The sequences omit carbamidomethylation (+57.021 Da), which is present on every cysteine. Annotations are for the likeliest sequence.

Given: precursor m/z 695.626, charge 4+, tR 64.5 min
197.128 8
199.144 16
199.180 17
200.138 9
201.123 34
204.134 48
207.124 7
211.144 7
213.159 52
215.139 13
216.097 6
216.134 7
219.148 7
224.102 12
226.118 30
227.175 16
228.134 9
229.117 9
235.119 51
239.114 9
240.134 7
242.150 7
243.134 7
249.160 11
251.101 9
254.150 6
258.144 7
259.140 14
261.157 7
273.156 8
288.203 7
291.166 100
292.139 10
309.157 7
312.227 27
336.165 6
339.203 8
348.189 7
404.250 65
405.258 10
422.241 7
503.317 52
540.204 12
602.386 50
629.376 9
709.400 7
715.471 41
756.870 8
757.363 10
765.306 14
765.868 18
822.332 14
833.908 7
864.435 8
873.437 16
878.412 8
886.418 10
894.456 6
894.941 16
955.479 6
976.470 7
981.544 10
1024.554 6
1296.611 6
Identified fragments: no ion series assigned
Assignment: unknown
Neutral mass: 2778.475 Da

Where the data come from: Protease for the digest: trypsin. Method used for fragmentation: HCD.